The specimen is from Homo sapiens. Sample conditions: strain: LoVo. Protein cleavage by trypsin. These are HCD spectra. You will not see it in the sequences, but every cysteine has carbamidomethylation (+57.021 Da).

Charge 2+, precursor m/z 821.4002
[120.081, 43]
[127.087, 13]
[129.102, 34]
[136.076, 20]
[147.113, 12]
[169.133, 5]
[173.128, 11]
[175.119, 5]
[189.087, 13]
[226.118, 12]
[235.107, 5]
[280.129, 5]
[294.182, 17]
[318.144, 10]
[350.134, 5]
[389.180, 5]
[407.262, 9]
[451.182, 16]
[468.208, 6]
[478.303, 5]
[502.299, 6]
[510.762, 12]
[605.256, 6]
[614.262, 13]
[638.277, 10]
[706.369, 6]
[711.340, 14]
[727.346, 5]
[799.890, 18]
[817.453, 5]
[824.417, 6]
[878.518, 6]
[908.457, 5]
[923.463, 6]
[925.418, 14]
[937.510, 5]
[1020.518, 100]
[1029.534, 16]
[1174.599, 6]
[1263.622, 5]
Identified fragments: 147.113 y1 +K | 294.182 y2 +F | 407.262 y3 +L | 478.303 y4 +A | 923.463 y8 | 1020.518 y9 +P | 510.762 y9^2 | 129.102 y1-H2O | 605.256 b5-NH3 | 235.107 int(SF) | 350.134 int(SFD) | 614.262 int(PDQMAA) | 120.081 Imm-F
Sequence: (carb)-TSFDKPDQMAALFK [moderate]; else TSFDK(carb)PDQMAALFK [very weak]
Protein's organism: Homo sapiens
Observed mass: 1640.786 Da